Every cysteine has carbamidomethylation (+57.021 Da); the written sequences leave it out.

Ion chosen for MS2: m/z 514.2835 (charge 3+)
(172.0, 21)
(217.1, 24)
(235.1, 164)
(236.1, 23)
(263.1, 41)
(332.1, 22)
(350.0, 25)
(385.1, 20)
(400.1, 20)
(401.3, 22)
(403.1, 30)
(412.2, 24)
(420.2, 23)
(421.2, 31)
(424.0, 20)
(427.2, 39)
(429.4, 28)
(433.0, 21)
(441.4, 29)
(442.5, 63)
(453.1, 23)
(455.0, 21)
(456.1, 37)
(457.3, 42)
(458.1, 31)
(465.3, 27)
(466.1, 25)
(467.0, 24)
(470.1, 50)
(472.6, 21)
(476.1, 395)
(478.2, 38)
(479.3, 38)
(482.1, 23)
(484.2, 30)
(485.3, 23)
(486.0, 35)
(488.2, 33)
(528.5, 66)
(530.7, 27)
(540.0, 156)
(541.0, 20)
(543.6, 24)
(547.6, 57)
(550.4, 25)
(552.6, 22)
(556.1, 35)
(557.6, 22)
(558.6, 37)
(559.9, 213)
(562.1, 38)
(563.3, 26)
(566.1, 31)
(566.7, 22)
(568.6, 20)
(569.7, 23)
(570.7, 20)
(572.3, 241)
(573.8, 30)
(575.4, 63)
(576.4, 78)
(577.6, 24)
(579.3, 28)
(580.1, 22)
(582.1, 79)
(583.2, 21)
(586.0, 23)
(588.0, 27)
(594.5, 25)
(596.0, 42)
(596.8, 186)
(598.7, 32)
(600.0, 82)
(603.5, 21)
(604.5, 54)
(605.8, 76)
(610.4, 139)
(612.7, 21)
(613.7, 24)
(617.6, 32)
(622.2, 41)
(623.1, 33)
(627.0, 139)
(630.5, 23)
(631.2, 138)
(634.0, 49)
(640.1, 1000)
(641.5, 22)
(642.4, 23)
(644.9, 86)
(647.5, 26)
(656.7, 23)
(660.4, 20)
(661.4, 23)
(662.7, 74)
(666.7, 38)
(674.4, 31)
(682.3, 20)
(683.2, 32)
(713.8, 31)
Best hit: DFSLFEKVVSKNK
Estimated confidence: very high
Calculated mass: 1539.8297 Da; Explained intensity: 37%; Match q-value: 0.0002; Source protein: Bifunctional purine biosynthesis protein ade10 (ade10, O74928); Residues: 388-400
Peak assignments: a2 = 235.1 | y12+++ or y4 = 476.1 | y9++ = 540.0 | y5 = 575.4 | y10++ = 596.8 | b5 = 610.4 | y11++ = 640.1

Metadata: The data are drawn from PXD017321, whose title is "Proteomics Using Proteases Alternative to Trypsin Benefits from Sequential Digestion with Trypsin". The sample was obtained from Schizosaccharomyces pombe OY26. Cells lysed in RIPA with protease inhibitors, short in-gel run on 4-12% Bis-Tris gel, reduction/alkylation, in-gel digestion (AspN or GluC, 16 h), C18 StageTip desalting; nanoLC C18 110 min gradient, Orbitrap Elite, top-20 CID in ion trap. Experimental condition: strain: oy26; material: whole cell lysate; extract: in-gel digest with AspN. Protein cleavage by Asp-N. Instrument used: LTQ Orbitrap Elite. Fragmentation used: CID. The fragment scans are low resolution (about ±0.5 m/z).